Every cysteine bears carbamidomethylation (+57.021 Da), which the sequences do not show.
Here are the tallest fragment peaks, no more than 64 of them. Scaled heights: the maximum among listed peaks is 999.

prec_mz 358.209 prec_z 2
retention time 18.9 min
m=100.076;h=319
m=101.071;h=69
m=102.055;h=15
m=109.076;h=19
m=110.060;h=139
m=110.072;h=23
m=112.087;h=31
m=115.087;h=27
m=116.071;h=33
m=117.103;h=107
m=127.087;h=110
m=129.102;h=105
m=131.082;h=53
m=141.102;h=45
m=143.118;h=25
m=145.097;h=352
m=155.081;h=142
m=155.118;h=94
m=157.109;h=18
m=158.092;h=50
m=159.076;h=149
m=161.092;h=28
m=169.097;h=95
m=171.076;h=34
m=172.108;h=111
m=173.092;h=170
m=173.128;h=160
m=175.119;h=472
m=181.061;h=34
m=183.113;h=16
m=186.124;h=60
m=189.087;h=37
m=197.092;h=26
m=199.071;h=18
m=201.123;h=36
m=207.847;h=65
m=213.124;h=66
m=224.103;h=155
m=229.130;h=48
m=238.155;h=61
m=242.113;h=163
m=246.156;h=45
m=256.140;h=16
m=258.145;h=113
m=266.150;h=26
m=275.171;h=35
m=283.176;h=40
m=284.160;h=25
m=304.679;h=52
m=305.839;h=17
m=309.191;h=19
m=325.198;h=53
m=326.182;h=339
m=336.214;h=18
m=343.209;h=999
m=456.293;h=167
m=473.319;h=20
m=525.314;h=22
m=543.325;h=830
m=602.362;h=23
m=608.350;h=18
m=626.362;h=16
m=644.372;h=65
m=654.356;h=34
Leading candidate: ATSIPAR
Est. probability: 0.99
Lower-ranked matches: nothing close
Modifications: none; Elemental formula: C30H54N10O10; Calculated monoisotopic mass: 714.4024 Da; Explained intensity: 65%; Bond coverage: 6 of 6; Protein: Probable non-functional immunoglobulin kappa variable 3-7 (IGKV3-7, A0A075B6H7); Residues: 76-82; Protein's organism: Homo sapiens; Residues whose order the peaks leave open: none
Identified fragments:
y(1): 175.119
y(2): 246.156
y(3): 343.209
y(4): 456.293
y(5): 543.325
y(6): 644.372
b(2): 173.092
y(1)-18: 157.109
y(1)-17: 158.092
y(2)-17: 229.130
y(3)-18: 325.198
y(3)-17: 326.182
y(5)-18: 525.314
y(6)-18: 626.362
b(2)-18: 155.081
b(3)-18: 242.113
a(2): 145.097
PA-28 internal: 141.102
TS-28 internal: 161.092
PA internal: 169.097
TS-18 internal: 171.076
SI-28 internal: 173.128
SI-18 internal: 183.113
TS internal: 189.087
SI internal: 201.123
imm R-17: 112.087

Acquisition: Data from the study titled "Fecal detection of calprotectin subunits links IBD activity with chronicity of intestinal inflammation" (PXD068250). The sample material stems from Homo sapiens. Protease used: trypsin. MS/MS on Orbitrap Eclipse, fragmentation by HCD.